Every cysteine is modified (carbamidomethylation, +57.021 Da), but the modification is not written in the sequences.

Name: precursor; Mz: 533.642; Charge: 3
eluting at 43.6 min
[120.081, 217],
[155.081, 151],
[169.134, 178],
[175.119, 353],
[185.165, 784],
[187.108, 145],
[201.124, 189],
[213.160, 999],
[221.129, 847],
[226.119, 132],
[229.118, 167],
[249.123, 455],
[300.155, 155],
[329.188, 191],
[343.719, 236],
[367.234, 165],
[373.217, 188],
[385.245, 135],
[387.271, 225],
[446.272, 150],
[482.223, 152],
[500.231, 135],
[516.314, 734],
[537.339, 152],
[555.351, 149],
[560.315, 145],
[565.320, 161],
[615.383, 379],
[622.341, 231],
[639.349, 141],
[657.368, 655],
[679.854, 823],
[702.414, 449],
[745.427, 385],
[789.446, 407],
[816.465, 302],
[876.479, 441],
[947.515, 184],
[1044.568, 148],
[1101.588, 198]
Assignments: 175.119 y1 +R | 387.271 y3 +VI | 516.314 y4 +E | 615.383 y5 +V | 702.414 y6 +S | 789.446 y7 +S | 876.479 y8 +S | 947.515 y9 +A | 1044.568 y10 +P | 1101.588 y11 +G | 213.160 b2 +IV | 385.245 b4 +AT | 555.351 b6 +IG | 367.234 b4-H2O | 537.339 b6-H2O | 185.165 a2 | 155.081 internal GP | 187.108 internal SV | 201.124 internal VE-CO | 226.119 internal GPA | 229.118 internal VE
Likeliest peptide: IVATIGPASSSVEVIR
Probability correct: 99%
Modifications: none | Molecular formula: C70H123N19O23 | Calculated mass: 1597.9039 Da | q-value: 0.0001 | From protein: Pyruvate kinase 1 (pyk1, Q55863) | Neutral mass: 1597.904 Da

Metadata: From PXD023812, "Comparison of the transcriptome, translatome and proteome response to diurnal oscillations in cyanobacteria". The sample analysed here came from Synechocystis sp. PCC 6803 substr. GT-I. Sample conditions: strain: PCC 6803 substrain GT-I; material: cells; medium: BG-11; setting: turbidostat photobioreactor, artificial day-night light regime, 7% CO2. Cleavage enzyme: trypsin. MS2 spectra: HCD, acquired on Q Exactive HF.